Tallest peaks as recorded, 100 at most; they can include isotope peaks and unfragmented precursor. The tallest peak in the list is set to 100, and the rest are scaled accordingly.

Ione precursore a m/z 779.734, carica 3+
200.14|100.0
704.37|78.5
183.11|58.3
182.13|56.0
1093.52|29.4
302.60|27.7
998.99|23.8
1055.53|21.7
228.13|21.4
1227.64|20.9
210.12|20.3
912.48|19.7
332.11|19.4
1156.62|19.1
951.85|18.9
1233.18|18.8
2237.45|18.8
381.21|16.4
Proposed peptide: QVLGATFLREEPYEPPTRFS [low, 60%]
Labelled peaks:
| m/z | ion |
|---|---|
| 704.37 | y6 |
| 1093.52 | y9 |
| 998.99 | y17^2 |
| 1055.53 | y18^2 |
| 228.13 | b2 |
| 210.12 | b2-H2O |
| 381.21 | b4-NH3 |
| 1227.64 | b11-NH3 |
| 200.14 | a2 |

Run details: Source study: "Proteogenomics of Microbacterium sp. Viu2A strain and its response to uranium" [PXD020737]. Origin (species): Microbacterium sp. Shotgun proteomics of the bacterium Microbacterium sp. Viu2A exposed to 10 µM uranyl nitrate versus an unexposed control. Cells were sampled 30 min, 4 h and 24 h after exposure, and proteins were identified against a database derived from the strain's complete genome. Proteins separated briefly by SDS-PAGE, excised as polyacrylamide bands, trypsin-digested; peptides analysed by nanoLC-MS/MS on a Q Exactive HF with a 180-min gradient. Experimental condition: strain: Viu2A. The peptides result from digestion with trypsin. Data acquired on Q Exactive HF.